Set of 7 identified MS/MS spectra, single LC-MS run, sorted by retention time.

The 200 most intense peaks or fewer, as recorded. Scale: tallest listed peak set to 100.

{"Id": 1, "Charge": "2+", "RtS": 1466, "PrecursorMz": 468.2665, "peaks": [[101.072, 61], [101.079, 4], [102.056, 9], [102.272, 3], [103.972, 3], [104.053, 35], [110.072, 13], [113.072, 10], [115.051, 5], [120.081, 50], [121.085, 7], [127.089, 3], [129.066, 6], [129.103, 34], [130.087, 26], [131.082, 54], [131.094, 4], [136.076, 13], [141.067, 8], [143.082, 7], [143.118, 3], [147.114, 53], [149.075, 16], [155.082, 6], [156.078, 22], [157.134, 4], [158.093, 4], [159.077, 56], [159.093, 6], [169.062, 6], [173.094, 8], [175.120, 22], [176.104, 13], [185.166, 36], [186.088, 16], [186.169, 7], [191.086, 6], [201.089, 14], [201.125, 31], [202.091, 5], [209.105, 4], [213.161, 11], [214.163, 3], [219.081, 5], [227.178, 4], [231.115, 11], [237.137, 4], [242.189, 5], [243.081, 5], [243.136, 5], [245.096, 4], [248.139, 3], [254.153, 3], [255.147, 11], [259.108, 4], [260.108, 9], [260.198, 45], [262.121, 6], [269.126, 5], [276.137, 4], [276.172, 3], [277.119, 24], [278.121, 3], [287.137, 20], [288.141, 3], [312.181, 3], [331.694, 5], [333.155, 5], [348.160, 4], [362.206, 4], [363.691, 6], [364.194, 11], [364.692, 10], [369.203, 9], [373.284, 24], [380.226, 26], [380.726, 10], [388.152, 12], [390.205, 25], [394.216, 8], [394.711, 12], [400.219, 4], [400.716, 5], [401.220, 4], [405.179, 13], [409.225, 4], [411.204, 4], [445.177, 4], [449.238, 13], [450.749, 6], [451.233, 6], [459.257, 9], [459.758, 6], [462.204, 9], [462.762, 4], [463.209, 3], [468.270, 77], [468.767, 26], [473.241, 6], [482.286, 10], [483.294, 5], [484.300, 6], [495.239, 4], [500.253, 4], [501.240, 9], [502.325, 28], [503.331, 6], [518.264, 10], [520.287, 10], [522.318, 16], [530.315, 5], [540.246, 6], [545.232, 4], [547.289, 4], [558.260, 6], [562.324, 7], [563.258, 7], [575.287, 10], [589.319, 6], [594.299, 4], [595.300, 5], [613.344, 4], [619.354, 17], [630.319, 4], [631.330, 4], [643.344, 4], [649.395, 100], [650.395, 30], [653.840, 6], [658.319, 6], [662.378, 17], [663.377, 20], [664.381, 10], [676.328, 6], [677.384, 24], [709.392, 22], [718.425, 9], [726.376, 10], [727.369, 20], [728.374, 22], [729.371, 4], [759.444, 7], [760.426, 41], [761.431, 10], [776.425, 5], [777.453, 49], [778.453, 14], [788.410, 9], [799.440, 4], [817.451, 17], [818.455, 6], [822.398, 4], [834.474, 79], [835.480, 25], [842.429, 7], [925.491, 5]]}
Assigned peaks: 147.11 y1 +K, 260.20 y2 +I, 373.28 y3 +I, 502.33 y4 +E, 649.40 y5 +F, 777.45 y6 +Q, 834.47 y7 +G, 159.08 b2 +TG, 287.14 b3 +Q, 676.33 b6 +FEI, 129.10 y1-18, 130.09 y1-17, 242.19 y2-18, 759.44 y6-18, 760.43 y6-17, 380.23 y6-18^2, 817.45 y7-17, 409.23 y7-17^2, 141.07 b2-18, 269.13 b3-18, 545.23 b5-18, 658.32 b6-18, 131.08 a2, 459.26 p-18^2, 158.09 GQ-28 internal, 186.09 GQ internal, 227.18 II internal, 243.14 EI internal, 248.14 QF-28 internal, 259.11 FE-18 internal, 276.14 QF internal, 277.12 FE internal, 333.16 GQF internal, 390.21 FEI internal, 405.18 QFE internal, 462.20 GQFE internal, 518.26 QFEI internal, 101.07 immonium Q, 102.06 immonium E, 120.08 immonium F, 121.09 immonium F M+1, 278.12 FE internal M+1, 288.14 b3 M+1, 380.73 y6-18^2 M+1, 459.76 p-18^2 M+1, 463.21 GQFE internal M+1, 503.33 y4 M+1, 650.40 y5 M+1, 761.43 y6-17 M+1, 778.45 y6 M+1, 818.46 y7-17 M+1, 835.48 y7 M+1
Suggested sequence: TGQFEIIK
Posterior probability: 0.99

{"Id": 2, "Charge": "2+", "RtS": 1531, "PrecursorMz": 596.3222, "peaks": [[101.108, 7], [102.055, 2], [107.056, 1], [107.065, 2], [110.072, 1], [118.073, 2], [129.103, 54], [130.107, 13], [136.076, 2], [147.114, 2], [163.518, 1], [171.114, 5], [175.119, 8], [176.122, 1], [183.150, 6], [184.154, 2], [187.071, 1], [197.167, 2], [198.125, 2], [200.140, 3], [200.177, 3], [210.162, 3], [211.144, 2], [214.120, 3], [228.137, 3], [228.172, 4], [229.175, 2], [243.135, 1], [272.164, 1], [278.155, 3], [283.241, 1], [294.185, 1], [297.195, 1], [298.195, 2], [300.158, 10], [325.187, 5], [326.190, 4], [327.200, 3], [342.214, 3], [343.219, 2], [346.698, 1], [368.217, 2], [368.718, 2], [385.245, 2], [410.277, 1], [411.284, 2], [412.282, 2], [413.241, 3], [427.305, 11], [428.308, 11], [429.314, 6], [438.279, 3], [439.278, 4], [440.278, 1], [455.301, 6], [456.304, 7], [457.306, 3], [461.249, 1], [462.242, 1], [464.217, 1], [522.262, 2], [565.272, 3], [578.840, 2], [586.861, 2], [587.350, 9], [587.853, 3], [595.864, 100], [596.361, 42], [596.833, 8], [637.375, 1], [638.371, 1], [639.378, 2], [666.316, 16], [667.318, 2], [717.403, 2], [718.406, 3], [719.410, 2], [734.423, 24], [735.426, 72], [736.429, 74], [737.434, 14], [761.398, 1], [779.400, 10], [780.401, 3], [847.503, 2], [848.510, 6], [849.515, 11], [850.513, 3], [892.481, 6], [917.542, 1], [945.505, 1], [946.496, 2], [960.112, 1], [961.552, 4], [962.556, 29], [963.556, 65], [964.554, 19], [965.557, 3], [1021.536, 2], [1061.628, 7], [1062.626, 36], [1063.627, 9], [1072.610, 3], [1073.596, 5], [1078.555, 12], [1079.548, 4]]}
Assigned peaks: 147.11 y1 +K, 278.16 y2 +M, 464.22 y4 +GE, 565.27 y5 +T, 666.32 y6 +T, 779.40 y7 +I, 892.48 y8 +L, 1021.54 y9 +E, 1078.56 y10 +G, 171.11 b2 +IG, 300.16 b3 +E, 413.24 b4 +L, 129.10 y1-18, 761.40 y7-18, 272.16 a3, 385.25 a4, 101.11 immonium K, 102.06 immonium E, 130.11 y1-18 M+1, 667.32 y6 M+1, 780.40 y7 M+1
Suggested sequence: IGELITTGEMK
Posterior probability: 0.90
Another precursor seems to contribute: KVNIPSYLVR, charge 2, m/z 594.86; its peaks: 175.12 y1, 228.17 b2, 342.21 b3, 455.30 b4, 637.38 y5, 734.42 y6, 961.55 y8

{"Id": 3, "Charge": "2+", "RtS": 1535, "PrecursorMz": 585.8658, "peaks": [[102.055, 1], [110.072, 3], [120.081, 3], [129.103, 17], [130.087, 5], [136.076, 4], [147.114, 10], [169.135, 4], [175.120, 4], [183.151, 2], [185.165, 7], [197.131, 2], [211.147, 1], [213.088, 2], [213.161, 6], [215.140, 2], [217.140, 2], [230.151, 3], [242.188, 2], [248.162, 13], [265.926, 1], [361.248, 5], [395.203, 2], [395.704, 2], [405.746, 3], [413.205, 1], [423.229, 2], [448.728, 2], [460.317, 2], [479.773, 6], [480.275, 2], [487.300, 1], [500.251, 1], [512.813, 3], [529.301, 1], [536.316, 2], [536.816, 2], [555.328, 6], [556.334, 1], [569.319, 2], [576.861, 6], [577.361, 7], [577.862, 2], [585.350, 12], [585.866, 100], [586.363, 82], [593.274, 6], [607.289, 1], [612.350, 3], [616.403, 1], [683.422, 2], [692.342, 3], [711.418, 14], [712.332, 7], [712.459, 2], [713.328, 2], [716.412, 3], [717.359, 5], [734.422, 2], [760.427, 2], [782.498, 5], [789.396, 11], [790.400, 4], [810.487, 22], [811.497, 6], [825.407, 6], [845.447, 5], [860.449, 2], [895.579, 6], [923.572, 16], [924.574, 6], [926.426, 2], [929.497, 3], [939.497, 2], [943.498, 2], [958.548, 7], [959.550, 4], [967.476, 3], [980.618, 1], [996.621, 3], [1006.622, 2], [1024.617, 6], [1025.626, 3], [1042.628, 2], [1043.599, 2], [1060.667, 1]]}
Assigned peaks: 147.11 y1 +K, 248.16 y2 +T, 361.25 y3 +L, 460.32 y4 +V, 616.40 y6 +GV, 555.33 b5, 612.35 b6 +G, 711.42 b7 +V, 810.49 b8 +V, 405.75 b8^2, 923.57 b9 +L, 1024.62 b10 +T, 512.81 b10^2, 129.10 y1-18, 130.09 y1-17, 230.15 y2-18, 996.62 y10-18, 1006.62 b10-18, 683.42 a7, 782.50 a8, 895.58 a9, 576.86 p-18^2, 577.36 p-17^2, 585.87 p^2, 185.17 VL-28 internal, 197.13 LT-18 internal, 213.16 VL internal, 215.14 LT internal, 556.33 b5 M+1, 577.86 p-17^2 M+1, 586.36 p^2 M+1, 811.50 b8 M+1, 924.57 b9 M+1, 1025.63 b10 M+1
Suggested sequence: RLGLDGVVLTK
Posterior probability: 0.99

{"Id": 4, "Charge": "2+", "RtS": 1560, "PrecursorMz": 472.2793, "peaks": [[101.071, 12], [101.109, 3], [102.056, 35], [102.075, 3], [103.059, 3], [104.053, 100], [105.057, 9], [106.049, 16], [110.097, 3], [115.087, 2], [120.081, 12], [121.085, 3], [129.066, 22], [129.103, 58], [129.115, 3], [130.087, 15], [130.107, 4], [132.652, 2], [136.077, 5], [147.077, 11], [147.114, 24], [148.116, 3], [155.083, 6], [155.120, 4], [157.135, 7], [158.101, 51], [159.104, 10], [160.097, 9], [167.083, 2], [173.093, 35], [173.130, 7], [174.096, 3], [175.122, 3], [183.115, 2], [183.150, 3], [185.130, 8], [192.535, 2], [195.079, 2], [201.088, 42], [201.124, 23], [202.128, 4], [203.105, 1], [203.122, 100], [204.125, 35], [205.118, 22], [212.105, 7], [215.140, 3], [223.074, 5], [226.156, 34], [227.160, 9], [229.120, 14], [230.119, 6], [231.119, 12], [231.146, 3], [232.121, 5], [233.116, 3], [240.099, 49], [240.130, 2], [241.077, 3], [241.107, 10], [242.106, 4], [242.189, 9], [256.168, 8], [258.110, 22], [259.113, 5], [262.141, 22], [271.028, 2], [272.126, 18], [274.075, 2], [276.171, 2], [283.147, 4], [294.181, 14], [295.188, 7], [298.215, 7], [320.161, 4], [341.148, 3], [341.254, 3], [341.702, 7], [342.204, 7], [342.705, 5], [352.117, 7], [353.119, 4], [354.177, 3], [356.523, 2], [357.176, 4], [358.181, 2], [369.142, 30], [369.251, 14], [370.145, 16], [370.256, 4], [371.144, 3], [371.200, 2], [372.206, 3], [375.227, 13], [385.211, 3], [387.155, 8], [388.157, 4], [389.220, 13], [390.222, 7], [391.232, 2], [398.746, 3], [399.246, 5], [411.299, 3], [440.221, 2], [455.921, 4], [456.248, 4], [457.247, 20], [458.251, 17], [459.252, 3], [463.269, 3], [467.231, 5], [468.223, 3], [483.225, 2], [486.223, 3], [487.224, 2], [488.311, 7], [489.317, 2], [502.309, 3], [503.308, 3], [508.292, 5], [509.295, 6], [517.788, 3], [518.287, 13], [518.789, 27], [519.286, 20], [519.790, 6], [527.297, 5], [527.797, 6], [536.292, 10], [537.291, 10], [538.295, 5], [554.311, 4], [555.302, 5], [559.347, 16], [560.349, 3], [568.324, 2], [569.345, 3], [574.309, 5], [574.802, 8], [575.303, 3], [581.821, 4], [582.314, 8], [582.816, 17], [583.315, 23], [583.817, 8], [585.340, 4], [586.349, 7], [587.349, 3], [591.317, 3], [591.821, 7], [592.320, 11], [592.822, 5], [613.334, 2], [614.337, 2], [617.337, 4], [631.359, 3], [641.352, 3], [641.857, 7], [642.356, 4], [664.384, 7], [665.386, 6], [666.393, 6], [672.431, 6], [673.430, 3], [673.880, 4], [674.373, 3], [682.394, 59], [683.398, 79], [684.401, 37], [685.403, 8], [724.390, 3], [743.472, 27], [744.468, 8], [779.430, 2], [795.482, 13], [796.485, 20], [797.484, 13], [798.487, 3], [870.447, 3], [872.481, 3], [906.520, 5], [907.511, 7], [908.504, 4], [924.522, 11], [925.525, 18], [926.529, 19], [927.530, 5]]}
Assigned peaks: 262.14 y2 +KD, 375.23 y3 +I, 488.31 y4 +L, 559.35 y5 +A, 672.43 y6 +L, 743.47 y7 +A, 201.09 b2 +AE, 272.13 b3 +A, 385.21 b4 +L, 456.25 b5 +A, 173.09 a2, 463.27 p-18^2, 101.11 immonium K, 102.06 immonium E, 103.06 immonium E M+1, 174.10 a2 M+1, 489.32 y4 M+1, 560.35 y5 M+1, 673.43 y6 M+1
Suggested sequence: AEALALIKD
Posterior probability: 0.90
Another precursor seems to contribute: MVEQELPKYFK, charge 3, m/z 471.25; its peaks: 147.11 y1, 231.12 b2, 294.18 y2, 457.25 y3, 585.34 y4, 682.39 y5, 795.48 y6, 924.52 y7

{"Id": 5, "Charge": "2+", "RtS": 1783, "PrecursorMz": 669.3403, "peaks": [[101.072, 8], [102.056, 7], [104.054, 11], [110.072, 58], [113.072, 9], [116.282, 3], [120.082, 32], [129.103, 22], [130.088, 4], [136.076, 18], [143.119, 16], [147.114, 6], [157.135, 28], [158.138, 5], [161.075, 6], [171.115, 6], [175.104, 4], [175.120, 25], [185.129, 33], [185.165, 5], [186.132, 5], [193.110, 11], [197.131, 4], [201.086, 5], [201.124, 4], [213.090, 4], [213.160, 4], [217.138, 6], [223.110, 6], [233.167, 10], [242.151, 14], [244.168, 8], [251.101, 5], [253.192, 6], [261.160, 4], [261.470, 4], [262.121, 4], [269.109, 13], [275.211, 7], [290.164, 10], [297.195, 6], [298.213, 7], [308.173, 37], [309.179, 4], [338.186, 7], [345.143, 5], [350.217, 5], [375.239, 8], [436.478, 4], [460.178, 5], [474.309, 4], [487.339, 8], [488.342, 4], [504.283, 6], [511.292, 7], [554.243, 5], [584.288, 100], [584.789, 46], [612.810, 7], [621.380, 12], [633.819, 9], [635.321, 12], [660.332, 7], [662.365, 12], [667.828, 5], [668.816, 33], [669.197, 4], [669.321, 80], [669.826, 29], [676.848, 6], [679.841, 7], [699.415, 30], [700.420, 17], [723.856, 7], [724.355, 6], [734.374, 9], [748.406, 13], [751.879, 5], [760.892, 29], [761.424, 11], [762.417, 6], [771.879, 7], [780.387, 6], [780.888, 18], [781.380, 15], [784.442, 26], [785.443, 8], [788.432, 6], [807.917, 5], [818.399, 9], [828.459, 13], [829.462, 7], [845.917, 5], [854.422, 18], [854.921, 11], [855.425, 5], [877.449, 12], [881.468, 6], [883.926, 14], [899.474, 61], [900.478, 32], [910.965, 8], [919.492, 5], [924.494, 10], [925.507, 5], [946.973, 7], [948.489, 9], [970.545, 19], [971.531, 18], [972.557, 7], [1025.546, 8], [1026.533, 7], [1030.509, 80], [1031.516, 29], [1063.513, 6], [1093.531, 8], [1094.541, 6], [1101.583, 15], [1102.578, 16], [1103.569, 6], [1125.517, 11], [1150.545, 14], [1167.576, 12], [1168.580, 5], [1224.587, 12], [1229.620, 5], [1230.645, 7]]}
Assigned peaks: 175.12 y1 +R, 375.24 y3 +SI, 474.31 y4 +V, 621.38 y5 +F, 784.44 y6 +Y, 899.47 y7 +D, 1030.51 y8 +M, 1167.58 y9 +H, 584.29 y9^2, 633.82 y10^2 +V, 171.12 b2 +AV, 308.17 b3 +H, 554.24 b5 +MD, 881.47 y7-18, 1150.55 y9-17, 290.16 b3-18, 143.12 a2, 660.33 p-18^2, 201.12 SI internal, 269.11 HM internal, 104.05 immonium M, 110.07 immonium H, 120.08 immonium F, 136.08 immonium Y, 309.18 b3 M+1, 584.79 y9^2 M+1, 785.44 y6 M+1, 900.48 y7 M+1, 1031.52 y8 M+1, 1168.58 y9 M+1
Suggested sequence: AVHMDYFVSIR
Posterior probability: 0.99
Another precursor seems to contribute: LALFNSEQMAAEPDKIAR, charge 3, m/z 668.68; its peaks: 185.13 b2, 298.21 b3, 487.34 y4, 828.46 y7, 970.55 y9, 1101.58 y10

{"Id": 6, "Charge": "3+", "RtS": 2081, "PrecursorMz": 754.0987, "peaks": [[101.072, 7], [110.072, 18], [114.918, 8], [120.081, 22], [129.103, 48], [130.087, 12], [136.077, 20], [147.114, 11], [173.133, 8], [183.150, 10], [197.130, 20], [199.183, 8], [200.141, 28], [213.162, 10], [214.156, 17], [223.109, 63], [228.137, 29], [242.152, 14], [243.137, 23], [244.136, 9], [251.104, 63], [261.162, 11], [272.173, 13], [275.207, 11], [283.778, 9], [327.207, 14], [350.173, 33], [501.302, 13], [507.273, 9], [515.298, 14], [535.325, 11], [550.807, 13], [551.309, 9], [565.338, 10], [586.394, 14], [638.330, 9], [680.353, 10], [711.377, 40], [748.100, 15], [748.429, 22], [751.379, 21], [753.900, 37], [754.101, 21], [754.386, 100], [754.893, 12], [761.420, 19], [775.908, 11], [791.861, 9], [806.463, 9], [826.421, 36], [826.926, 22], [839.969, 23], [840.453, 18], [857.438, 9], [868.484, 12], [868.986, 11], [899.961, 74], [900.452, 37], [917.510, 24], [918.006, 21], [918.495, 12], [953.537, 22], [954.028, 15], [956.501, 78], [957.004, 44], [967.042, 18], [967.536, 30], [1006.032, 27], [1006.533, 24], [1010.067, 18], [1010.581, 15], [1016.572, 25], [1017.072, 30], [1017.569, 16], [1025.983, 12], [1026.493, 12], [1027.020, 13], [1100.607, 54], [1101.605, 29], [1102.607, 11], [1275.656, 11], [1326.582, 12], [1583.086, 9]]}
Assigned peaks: 147.11 y1 +K, 275.21 y2 +K, 535.33 y4 +PY, 761.42 y6 +PE, 1100.61 y9 +PIE, 550.81 y9^2, 839.97 y14^2, 953.54 y16^2 +NI, 1010.07 y17^2 +L, 242.15 b2 +QL, 129.10 y1-18, 130.09 y1-17, 565.34 b5-17, 515.30 b9-18^2, 101.07 a1, 214.16 a2, 748.10 p-18^3, 754.10 p^3, 110.07 immonium H, 136.08 immonium Y, 551.31 y9^2 M+1, 748.43 p-18^3 M+1, 1101.61 y9 M+1, 1102.61 y9 M+2
Suggested sequence: QLLNIIQSHLPIEPEPYKK
Posterior probability: 0.90

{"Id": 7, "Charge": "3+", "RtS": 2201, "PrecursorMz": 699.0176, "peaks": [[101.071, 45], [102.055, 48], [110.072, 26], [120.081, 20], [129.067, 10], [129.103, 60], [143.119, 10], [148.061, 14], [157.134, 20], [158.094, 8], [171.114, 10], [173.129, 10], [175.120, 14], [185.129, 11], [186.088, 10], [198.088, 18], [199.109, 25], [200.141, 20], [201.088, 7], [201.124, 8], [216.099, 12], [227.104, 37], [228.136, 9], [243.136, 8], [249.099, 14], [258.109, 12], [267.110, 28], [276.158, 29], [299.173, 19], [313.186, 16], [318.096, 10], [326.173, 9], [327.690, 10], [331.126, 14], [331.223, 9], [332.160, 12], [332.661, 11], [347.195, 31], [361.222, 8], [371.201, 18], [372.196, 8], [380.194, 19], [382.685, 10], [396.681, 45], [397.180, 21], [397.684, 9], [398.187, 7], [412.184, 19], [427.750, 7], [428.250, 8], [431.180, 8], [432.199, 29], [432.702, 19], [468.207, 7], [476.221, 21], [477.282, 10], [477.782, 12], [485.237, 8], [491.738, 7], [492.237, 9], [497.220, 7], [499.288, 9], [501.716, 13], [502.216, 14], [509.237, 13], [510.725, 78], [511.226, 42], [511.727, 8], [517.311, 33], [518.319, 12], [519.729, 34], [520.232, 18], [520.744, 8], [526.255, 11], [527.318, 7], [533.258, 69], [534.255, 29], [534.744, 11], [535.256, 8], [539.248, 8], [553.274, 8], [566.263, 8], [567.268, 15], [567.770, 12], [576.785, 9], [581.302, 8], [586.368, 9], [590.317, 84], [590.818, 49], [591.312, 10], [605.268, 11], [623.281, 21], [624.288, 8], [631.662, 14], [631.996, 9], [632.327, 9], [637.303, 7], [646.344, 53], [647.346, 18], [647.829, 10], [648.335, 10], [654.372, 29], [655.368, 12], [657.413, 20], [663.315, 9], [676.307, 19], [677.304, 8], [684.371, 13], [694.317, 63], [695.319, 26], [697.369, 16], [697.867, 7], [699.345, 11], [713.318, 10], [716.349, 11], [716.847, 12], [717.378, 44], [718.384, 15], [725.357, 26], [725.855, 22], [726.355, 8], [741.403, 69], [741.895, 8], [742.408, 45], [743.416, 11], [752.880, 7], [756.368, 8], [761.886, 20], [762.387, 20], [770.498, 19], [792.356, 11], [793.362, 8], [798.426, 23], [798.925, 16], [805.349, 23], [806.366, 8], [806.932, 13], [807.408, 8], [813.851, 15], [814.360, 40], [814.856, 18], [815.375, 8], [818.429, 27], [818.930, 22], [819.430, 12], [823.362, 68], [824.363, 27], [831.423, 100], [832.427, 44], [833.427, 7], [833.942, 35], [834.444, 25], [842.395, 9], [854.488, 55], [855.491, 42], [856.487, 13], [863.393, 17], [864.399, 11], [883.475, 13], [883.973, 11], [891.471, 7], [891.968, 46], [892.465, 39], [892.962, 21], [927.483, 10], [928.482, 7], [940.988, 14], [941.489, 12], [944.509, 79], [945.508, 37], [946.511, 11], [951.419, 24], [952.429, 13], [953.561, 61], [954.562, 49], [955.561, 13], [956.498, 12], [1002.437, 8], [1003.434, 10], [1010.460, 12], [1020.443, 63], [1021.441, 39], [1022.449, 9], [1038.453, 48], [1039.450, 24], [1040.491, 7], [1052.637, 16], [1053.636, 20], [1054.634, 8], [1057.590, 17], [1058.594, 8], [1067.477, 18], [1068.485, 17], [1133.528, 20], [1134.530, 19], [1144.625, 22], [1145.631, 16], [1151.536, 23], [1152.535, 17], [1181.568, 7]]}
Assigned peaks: 148.06 y1 +E, 276.16 y2 +K, 347.20 y3 +A, 533.26 y5 +GE, 646.34 y6 +L, 717.38 y7 +A, 831.42 y8 +N, 944.51 y9 +L, 1057.59 y10 +L, 1144.63 y11 +S, 267.11 b2 +EH, 380.19 b3 +I, 509.24 b4 +E, 623.28 b5 +N, 694.32 b6 +A, 823.36 b7 +E, 412.18 b7^2, 951.42 b8 +Q, 1038.45 b9 +S, 519.73 b9^2, 1151.54 b10 +L, 725.36 b13^2 +LNA, 927.48 y9-17, 249.10 b2-18, 605.27 b5-18, 676.31 b6-18, 805.35 b7-18, 1020.44 b9-18, 510.73 b9-18^2, 1133.53 b10-18, 567.27 b10-18^2, 716.35 b13-18^2, 716.85 b13-17^2, 102.06 a1, 1010.46 a9, 143.12 LG-28 internal, 157.13 AL-28 internal, 158.09 NA-28 internal, 171.11 LG internal, 173.13 SL-28 internal, 185.13 AL internal, 186.09 NA internal, 198.09 QS-18 internal, 200.14 AK internal, 201.09 AE internal, 201.12 SL internal, 216.10 QS internal, 228.14 LN internal, 243.14 IE internal, 258.11 EQ internal, 299.17 LNA internal, 428.25 SLLN internal, 101.07 immonium Q, 110.07 immonium H, 511.23 b9-18^2 M+1, 511.73 b9-18^2 M+2, 520.23 b9^2 M+1, 567.77 b10-18^2 M+1, 624.29 b5 M+1, 647.35 y6 M+1, 677.30 b6-18 M+1, 695.32 b6 M+1, 718.38 y7 M+1, 725.86 b13^2 M+1, 726.36 b13^2 M+2, 824.36 b7 M+1, 832.43 y8 M+1, 833.43 y8 M+2, 928.48 y9-17 M+1, 945.51 y9 M+1, 946.51 y9 M+2, 952.43 b8 M+1, 1021.44 b9-18 M+1, 1022.45 b9-18 M+2, 1039.45 b9 M+1, 1058.59 y10 M+1, 1134.53 b10-18 M+1, 1145.63 y11 M+1, 1152.54 b10 M+1
Suggested sequence: EHIENAEQSLLNALGEAKE
Posterior probability: 0.99

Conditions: Species: Desulfofundulus sp. TPOSR. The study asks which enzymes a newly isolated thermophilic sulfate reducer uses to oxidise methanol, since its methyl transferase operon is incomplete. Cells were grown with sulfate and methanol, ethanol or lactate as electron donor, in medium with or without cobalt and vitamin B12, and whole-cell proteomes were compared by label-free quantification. Experimental condition: strain: TPOSR (DSM 110707); genome: GCF_011393055.1; material: cells; treatment: lactate (20 mM) as electron donor; time: mid-exponential phase. Digestion enzyme: trypsin. MS/MS on Orbitrap Exploris 480, fragmentation by HCD.